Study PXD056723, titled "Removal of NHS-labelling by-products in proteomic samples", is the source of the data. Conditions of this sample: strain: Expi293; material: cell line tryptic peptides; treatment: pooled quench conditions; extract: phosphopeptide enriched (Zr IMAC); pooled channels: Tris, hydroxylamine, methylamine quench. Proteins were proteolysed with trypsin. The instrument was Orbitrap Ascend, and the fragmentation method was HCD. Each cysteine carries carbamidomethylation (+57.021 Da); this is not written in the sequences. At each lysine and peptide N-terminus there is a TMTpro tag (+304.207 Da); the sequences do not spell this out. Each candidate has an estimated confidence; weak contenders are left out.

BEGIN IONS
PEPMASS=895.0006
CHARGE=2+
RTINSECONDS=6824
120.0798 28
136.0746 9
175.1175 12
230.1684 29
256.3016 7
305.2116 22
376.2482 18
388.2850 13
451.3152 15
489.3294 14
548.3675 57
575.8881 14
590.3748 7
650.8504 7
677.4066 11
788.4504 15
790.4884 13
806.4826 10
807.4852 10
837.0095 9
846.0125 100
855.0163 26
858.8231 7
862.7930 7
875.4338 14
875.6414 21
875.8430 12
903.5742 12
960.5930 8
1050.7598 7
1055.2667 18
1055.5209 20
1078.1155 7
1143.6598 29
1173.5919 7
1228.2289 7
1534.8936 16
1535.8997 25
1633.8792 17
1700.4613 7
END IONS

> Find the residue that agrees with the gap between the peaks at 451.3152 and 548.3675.
It works out to 97.0523, which fits proline (P) (residue mass 97.0528).

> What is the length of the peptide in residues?
12 residues in total.

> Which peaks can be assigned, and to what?
846.0125: precursor-H3PO4++, 548.3675: y2, 1143.6598: b10-H3PO4, 305.2116: cleaved tag, 376.2482: b1, 451.3152: y1, 788.4504: y6-H3PO4, 489.3294: b2, 790.4884: b5, 903.5742: b6, 677.4066: b4, 960.5930: b7, 590.3748: b3

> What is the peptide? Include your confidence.
AITSLLGGGS(+79.97)PK, very strong

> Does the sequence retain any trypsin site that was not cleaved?
No, none.

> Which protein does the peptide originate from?
Nipped-B-like protein (NIPBL, Q6KC79, Homo sapiens), residues 2649 to 2660; number of other genes with the same peptide: 1.